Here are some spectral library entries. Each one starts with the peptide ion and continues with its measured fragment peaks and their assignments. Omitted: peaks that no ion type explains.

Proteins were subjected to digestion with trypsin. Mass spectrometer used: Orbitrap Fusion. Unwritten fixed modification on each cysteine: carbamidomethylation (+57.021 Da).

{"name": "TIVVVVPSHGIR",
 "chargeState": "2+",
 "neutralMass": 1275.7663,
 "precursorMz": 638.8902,
 "data": [[110.071, 44, "imm. H"], [171.148, 17, "int(VV-28)"], [175.118, 14, "y1"], [187.143, 98, "a2"], [199.143, 27, "int(VV)"], [215.138, 100, "b2"], [298.210, 33, "int(VVV)"], [314.207, 47, "b3"], [413.273, 25, "b4"], [666.363, 95, "y6"], [765.431, 46, "y7"], [864.499, 56, "y8"], [963.566, 49, "y9"], [1062.626, 15, "y10"]]}
Posterior probability: 99%

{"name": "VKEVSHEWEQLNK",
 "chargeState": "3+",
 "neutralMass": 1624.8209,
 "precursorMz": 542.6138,
 "data": [[129.102, 100, "y1-18"], [130.086, 7, "y1-17"], [147.112, 27, "y1"], [159.091, 3, "imm. W"], [228.171, 3, "b2"], [244.128, 6, "y2-17"], [261.156, 16, "y2"], [340.689, 4, "b6^2"], [357.212, 5, "b3"], [374.237, 5, "y3"], [585.787, 6, "y9^2"], [631.340, 6, "y5"], [691.321, 5, "y11-17^2"], [699.836, 14, "y11^2"], [763.879, 14, "y12^2"], [817.410, 6, "y6"], [946.465, 5, "y7"]]}
Posterior probability: 99%

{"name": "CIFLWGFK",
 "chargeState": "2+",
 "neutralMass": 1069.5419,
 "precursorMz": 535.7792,
 "data": [[86.097, 40, "imm. L/I"], [120.081, 30, "imm. F"], [129.102, 11, "y1-18"], [133.042, 13, "a1"], [147.113, 10, "y1"], [246.126, 100, "a2"], [274.121, 12, "b2"], [351.201, 15, "y3"], [650.368, 10, "y5"], [797.428, 12, "y6"]]}
Posterior probability: 99%

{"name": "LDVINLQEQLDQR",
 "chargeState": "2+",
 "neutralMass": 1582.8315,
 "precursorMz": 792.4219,
 "data": [[175.119, 61, "y1"], [201.123, 19, "a2"], [228.132, 13, "int(IN)"], [229.118, 27, "b2"], [244.092, 16, "int(DQ)"], [303.176, 100, "y2"], [327.202, 15, "int(VIN)"], [328.185, 62, "b3"], [659.344, 43, "y5"], [788.382, 27, "y6"], [916.455, 75, "y7"], [1029.526, 63, "y8"], [1126.542, 23, "y9-17"], [1143.564, 93, "y9"], [1256.662, 24, "y10"]]}
Posterior probability: 99%

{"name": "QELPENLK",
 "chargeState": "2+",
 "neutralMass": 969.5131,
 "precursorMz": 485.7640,
 "data": [[70.066, 28, "imm. P"], [84.045, 9, "imm. E-18"], [84.081, 17, "imm. K-17"], [86.097, 100, "imm. L/I"], [87.055, 6, "imm. N"], [101.071, 10, "a1"], [101.108, 1, "imm. K"], [102.055, 5, "imm. E"], [129.102, 26, "y1-18"], [130.086, 11, "y1-17"], [147.112, 18, "y1"], [199.108, 2, "int(PE-28)"], [200.139, 4, "int(NL-28)"], [227.103, 4, "int(PE)"], [228.134, 1, "int(NL)"], [230.114, 6, "a2"], [240.097, 7, "b2-18"], [241.081, 5, "b2-17"], [258.108, 5, "b2"], [260.197, 3, "y2"], [300.670, 11, "y5^2"], [341.144, 9, "int(PEN)"], [353.181, 7, "b3-18"], [357.216, 1, "y6^2"], [371.193, 1, "b3"], [374.239, 6, "y3"], [454.230, 6, "int(LPEN)"], [476.758, 11, "parent-18^2"], [503.280, 4, "y4"], [579.271, 1, "b5-18"], [600.332, 22, "y5"], [693.317, 5, "b6-18"], [713.413, 5, "y6"], [806.400, 1, "b7-18"]]}
Posterior probability: 99%

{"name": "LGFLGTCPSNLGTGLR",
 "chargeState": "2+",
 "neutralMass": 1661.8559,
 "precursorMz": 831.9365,
 "data": [[120.081, 75, "imm. F"], [133.042, 4, "imm. C(cam)"], [158.091, 2, "y1-17"], [171.112, 6, "b2"], [175.118, 16, "y1"], [205.096, 3, "int(GF)"], [228.134, 3, "int(NL)"], [233.163, 5, "int(FL-28)"], [261.159, 6, "int(FL)"], [318.180, 49, "b3"], [345.223, 5, "y3"], [375.202, 5, "int(GFLG)"], [446.270, 4, "y4"], [503.294, 23, "y5"], [528.758, 4, "y10-18^2"], [537.769, 5, "y10^2"], [571.322, 5, "b6-18"], [616.373, 4, "y6"], [730.421, 5, "y7"], [817.450, 6, "y8"], [914.502, 100, "y9"], [1074.532, 44, "y10"], [1175.572, 26, "y11"], [1214.586, 11, "y12-18"], [1232.599, 94, "y12"], [1345.685, 5, "y13"]]}
Posterior probability: 99%